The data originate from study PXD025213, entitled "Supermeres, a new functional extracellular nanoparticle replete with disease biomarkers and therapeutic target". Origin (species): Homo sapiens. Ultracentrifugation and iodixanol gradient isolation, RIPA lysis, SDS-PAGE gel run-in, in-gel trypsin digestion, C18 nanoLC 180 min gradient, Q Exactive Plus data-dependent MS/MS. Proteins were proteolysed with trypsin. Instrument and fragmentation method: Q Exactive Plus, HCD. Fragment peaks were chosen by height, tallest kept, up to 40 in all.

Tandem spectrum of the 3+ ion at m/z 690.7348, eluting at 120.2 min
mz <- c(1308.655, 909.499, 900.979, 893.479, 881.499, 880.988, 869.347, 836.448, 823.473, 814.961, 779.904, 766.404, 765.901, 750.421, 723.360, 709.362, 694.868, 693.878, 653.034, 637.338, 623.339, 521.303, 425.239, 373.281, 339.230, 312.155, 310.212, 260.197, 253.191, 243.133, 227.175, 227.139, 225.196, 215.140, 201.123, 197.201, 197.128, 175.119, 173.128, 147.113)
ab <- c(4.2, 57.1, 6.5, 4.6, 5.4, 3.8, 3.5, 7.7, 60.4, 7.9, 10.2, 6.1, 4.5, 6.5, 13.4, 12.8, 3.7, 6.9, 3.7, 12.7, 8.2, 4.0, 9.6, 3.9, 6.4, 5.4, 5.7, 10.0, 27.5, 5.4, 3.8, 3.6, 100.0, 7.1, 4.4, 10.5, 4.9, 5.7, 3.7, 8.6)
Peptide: [+26.0157]-ILGDPEALRDLLNNHILK (prob. 0.35)
Interpreted peaks:
- 147.113: y1+
- 225.196: a2+
- 227.175: int(LL)
- 253.191: b2+
- 260.197: y2+
- 310.212: b3+
- 373.281: y3+
- 425.239: b4+
- 814.961: y14-NH3++
- 823.473: y14++
- 880.988: y15++
- 900.979: y16-NH3++
- 909.499: y16++